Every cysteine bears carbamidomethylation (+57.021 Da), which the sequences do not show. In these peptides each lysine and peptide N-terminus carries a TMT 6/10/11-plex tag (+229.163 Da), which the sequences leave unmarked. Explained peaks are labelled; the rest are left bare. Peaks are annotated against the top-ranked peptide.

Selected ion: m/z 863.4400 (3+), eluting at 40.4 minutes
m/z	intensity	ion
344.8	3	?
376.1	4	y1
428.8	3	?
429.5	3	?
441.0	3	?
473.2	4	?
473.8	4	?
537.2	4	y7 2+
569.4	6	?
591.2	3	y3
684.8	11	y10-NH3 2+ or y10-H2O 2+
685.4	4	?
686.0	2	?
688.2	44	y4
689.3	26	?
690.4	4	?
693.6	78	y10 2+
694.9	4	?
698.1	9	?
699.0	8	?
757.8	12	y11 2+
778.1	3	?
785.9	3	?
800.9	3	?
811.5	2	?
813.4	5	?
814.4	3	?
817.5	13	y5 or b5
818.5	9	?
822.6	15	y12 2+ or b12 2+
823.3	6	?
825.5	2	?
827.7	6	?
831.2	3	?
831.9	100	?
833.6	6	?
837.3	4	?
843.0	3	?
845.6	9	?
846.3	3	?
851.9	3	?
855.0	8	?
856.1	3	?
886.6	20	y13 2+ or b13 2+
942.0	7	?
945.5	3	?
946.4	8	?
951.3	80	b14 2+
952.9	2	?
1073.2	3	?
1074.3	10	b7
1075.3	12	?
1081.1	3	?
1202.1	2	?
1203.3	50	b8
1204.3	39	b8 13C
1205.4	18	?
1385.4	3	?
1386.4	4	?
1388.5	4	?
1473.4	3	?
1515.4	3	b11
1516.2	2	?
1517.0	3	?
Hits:
  AQPYQQEEPSQQQEPSQK (confidence 99%)
Formula: C105[13C]8H176N28[15N]2O39
Error: +2.4 ppm
Explained intensity: 52%
Protein match: Zinc finger and SCAN domain containing 18 (Zscan18, E9PUD6)
Species: Mus musculus
Order not fixed by the main ion series: A1-E7, P9-Q11, Q12-E14, S16-Q17

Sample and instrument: The study covers Homo sapiens and Mus musculus. Enzyme used for proteolysis: trypsin. The method of fragmentation was CID. Expect fragment mass errors of up to 0.5 m/z.